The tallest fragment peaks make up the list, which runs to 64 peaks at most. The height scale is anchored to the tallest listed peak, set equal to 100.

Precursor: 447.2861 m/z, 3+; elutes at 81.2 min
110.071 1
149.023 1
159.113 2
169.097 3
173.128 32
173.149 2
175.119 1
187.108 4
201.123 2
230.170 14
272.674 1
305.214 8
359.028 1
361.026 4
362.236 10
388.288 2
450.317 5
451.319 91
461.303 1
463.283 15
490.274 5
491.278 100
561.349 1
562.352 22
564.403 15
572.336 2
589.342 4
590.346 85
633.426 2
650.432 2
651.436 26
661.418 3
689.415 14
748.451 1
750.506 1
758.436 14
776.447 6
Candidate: [TMTpro]-GEVVSIK[TMTpro] (prob. 99%)
Mods: a TMTpro tag on the N-terminus and a TMTpro tag on K7
Monoisotopic mass: 1338.8368 Da
Error: -0.2 ppm
Intensity explained: 91%
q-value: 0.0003
From protein: Titin (TTN, Q8WZ42)
Residues the ladder does not order: none
Fragment annotation:
m/z 159.113: VS-CO internal
m/z 169.097: VS-H2O internal
m/z 173.128: SI-CO internal
m/z 187.108: VS internal
m/z 201.123: SI internal
m/z 305.214: cleaved tag
m/z 362.236: b1
m/z 451.319: y1
m/z 463.283: a2
m/z 491.278: b2
m/z 562.352: a3
m/z 564.403: y2
m/z 572.336: b3-H2O
m/z 590.346: b3
m/z 633.426: y3-H2O
m/z 651.436: y3
m/z 661.418: a4
m/z 689.415: b4
m/z 748.451: a5
m/z 750.506: y4
m/z 758.436: b5-H2O
m/z 776.447: b5

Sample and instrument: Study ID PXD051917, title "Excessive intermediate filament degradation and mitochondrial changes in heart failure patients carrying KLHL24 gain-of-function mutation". The sample derives from Homo sapiens. The digestion used trypsin. Instrument used: Orbitrap Exploris 480. Fragmentation used: HCD.